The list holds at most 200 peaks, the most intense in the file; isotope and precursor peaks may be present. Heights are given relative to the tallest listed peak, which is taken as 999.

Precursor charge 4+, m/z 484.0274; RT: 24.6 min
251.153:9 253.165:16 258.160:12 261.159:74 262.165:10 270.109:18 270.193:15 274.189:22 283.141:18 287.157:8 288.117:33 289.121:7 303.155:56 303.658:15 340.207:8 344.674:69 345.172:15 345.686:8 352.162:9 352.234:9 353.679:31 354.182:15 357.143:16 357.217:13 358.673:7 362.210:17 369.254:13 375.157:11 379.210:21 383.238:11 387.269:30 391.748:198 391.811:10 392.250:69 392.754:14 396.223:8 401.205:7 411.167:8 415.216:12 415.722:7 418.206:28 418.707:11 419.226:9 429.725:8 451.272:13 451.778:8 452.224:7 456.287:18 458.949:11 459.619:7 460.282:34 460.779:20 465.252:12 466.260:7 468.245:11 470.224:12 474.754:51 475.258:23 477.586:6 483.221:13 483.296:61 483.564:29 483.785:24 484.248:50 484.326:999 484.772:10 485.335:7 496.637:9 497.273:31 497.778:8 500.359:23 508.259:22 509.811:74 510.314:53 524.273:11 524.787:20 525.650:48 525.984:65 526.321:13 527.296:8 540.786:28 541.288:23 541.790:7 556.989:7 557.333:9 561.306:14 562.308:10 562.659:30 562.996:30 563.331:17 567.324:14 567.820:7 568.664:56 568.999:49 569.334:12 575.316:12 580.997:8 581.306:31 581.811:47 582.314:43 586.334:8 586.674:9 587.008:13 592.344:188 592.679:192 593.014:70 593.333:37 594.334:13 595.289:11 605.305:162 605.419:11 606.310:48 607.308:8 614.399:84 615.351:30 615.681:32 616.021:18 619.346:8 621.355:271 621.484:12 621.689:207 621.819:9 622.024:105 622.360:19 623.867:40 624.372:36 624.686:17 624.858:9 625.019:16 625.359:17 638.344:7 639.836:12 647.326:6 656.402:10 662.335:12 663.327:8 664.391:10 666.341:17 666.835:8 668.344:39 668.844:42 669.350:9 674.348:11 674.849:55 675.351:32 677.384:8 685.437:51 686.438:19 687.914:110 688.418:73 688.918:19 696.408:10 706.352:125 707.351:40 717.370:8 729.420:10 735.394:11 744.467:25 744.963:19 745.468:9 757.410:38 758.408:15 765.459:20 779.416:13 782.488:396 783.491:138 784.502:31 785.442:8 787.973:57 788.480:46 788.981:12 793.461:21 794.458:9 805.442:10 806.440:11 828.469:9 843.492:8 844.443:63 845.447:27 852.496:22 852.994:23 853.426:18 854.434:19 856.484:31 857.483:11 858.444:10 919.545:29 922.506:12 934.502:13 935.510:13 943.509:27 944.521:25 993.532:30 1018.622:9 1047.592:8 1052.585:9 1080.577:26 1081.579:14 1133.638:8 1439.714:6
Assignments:
- 274.189: y2+
- 387.269: y3+
- 500.359: y4+
- 614.399: y5+
- 685.437: y6+
- 782.488: y7+
- 391.748: y7++
- 919.545: y8+
- 460.282: y8++
- 1018.622: y9+
- 509.811: y9++
- 340.207: y9+++
- 1133.638: y10+
- 567.324: y10++
- 623.867: y11++
- 687.914: y12++
- 458.949: y12+++
- 496.637: y13+++
- 787.973: y14++
- 525.650: y14+++
- 852.496: y15++
- 568.664: y15+++
- 592.344: y16+++
- 621.355: y17+++
- 717.370: b14++
- 765.459: y7-NH3+
- 383.238: y7-NH3++
- 615.351: y11-NH3++
- 843.492: y15-H2O++
- 270.109: SAE-H2O internal
- 283.141: PAN internal
- 288.117: SAE internal
- 352.162: DVH internal
- 396.223: PANL internal
- 401.205: AESI internal
- 289.121: SAE internal isotope
- 392.250: y7++ isotope
- 392.754: y7++ 2nd isotope
- 510.314: y9++ isotope
- 525.984: y14+++ isotope
- 526.321: y14+++ 2nd isotope
- 568.999: y15+++ isotope
- 569.334: y15+++ 2nd isotope
- 592.679: y16+++ isotope
- 593.014: y16+++ 2nd isotope
- 621.689: y17+++ isotope
- 622.024: y17+++ 2nd isotope
- 622.360: y17+++ 3rd isotope
- 624.372: y11++ isotope
- 686.438: y6+ isotope
- 688.418: y12++ isotope
- 688.918: y12++ 2nd isotope
- 783.491: y7+ isotope
- 788.480: y14++ isotope
- 788.981: y14++ 2nd isotope
- 852.994: y15++ isotope
Leading candidate: ASAESIKLDVHPANLIVR 99%
Elemental formula: C85H145N25O26 | Monoisotopic mass: 1932.0793 Da | Matched intensity: 45% | Backbone bonds with an ion: 16 of 17 | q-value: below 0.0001 | Protein match: Response regulator (MXAN_6627, Q1CXX8) | Residues: 369-386 | Species: Myxococcus xanthus | Precursor neutral mass: 1932.080 Da

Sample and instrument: The material is from Myxococcus xanthus DK 1622. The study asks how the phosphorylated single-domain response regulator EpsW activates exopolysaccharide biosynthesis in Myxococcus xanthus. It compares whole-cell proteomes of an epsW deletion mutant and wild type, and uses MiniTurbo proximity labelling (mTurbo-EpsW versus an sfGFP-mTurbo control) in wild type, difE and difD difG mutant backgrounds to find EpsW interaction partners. Experimental condition: strain: DK1622 background; material: cells. Digestion protease: trypsin. How were the spectra acquired? On Orbitrap Exploris 480, using HCD.